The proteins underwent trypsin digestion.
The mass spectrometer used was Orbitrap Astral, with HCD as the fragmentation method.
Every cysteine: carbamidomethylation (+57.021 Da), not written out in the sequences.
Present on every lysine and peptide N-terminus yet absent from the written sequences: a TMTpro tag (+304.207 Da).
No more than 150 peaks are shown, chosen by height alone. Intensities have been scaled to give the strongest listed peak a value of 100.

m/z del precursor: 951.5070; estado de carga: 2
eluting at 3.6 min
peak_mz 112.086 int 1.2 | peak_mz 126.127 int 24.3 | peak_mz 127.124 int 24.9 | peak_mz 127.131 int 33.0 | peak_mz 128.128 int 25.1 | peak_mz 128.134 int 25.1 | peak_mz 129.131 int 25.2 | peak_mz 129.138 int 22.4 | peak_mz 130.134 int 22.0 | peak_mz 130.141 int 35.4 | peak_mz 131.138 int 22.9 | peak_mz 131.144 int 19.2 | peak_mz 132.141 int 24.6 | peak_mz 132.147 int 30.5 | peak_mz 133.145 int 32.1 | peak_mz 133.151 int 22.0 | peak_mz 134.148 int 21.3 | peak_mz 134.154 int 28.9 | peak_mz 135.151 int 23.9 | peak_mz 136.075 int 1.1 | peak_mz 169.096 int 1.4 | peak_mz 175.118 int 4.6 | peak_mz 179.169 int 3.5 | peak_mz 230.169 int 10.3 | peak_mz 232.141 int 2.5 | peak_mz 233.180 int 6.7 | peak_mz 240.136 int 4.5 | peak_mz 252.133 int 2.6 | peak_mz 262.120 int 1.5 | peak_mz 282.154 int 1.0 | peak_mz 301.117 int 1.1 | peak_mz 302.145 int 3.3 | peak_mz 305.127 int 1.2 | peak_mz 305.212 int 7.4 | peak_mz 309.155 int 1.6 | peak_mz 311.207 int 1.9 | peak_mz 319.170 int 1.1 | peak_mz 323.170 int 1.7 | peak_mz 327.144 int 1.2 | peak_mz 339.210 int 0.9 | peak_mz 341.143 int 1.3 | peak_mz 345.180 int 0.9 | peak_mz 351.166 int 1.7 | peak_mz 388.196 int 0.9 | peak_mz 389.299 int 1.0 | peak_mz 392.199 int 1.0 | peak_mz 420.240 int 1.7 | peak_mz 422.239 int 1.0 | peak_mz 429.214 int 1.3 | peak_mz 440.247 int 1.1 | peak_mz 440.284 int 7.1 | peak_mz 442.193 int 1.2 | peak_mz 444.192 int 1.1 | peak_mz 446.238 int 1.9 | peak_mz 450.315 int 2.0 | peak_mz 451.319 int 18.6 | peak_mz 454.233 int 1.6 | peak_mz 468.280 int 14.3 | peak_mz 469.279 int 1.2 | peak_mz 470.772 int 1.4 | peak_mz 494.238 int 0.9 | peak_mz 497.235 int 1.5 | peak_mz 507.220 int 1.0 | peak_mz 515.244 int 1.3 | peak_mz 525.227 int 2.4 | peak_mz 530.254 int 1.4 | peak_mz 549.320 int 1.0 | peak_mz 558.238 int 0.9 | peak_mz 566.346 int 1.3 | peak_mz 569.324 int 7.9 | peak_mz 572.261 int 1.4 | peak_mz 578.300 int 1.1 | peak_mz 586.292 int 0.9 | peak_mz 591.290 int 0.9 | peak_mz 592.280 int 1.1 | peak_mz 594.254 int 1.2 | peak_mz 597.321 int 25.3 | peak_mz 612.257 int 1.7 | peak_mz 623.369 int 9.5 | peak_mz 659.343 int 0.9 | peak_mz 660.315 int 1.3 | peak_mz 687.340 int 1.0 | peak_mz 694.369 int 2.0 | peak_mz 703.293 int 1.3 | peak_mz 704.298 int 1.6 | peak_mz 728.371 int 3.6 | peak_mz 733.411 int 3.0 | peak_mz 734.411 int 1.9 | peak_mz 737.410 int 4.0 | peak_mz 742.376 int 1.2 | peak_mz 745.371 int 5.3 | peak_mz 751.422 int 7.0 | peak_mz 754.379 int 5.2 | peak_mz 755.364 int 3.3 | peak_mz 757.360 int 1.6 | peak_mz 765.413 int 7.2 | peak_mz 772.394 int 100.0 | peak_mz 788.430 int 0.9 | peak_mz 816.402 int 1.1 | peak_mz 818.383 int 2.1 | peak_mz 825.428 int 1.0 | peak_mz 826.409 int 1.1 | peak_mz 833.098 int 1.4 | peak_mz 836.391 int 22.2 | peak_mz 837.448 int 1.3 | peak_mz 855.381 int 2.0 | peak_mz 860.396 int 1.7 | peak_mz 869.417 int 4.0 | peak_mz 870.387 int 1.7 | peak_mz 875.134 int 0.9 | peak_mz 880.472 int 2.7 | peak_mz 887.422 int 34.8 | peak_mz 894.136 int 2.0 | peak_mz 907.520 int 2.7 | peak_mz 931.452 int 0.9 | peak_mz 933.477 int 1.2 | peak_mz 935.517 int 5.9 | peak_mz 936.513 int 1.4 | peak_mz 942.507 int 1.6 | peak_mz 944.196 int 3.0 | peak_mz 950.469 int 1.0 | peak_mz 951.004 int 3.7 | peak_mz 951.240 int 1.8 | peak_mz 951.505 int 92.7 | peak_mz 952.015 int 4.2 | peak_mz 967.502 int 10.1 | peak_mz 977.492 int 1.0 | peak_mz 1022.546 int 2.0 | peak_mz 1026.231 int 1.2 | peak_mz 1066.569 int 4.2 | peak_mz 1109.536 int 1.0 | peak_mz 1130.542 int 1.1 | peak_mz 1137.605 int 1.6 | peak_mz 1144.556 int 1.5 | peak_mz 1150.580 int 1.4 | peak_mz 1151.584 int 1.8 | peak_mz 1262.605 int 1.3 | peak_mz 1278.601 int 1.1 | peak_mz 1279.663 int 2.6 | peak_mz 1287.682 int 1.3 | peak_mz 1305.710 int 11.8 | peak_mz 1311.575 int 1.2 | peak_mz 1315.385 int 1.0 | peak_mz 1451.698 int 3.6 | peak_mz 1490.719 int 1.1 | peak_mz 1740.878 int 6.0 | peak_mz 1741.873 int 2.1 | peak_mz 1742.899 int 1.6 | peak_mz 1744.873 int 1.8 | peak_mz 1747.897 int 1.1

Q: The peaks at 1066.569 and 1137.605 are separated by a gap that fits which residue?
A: A residue mass of 71.037, that of alanine (A), matches the observed gap of 71.036.

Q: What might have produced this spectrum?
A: YEPAAVSEQGDK
Confidence: confident

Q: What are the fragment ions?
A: parent^2 951.505 | tag reporter 130.141 | tag reporter 127.131 | tag reporter 133.145 | tag reporter 132.147 | tag reporter 134.154 | b2 597.321 | tag reporter 129.131 | tag reporter 128.134 | tag reporter 128.128 | tag reporter 127.124 | tag reporter 132.141 | tag reporter 126.127 | tag reporter 135.151 | tag reporter 131.138 | tag reporter 129.138 | tag reporter 133.151 | tag reporter 130.134 | tag reporter 134.148 | tag reporter 131.144 | y1 451.319 | b1 468.280 | y10 1305.710 | y6 967.502 | y3 623.369 | a2 569.324 | whole tag 305.212 | b4 765.413 | a1 440.284 | y4 751.422 | b6 935.517 | internal PAA 240.136 | y7 1066.569 | parent^2 isotope 952.015 | b11 1451.698 | y4-H2O 733.411 | y5 880.472 | a6 907.520 | b9 1279.663 | b3 694.369 | b7 1022.546 | y4-H2O isotope 734.411 | b8 1151.584 | parent-H2O^2 942.507 | y8 1137.605 | b6 isotope 936.513 | y10-H2O 1287.682 | y2 566.346 | b9-NH3 1262.605 | b1 isotope 469.279 | immonium Y 136.075 | y2-NH3 549.320

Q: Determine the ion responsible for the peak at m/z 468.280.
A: At m/z 468.280 the ion is b1, which denotes the first residue (Y), charge 1+.

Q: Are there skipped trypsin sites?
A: No.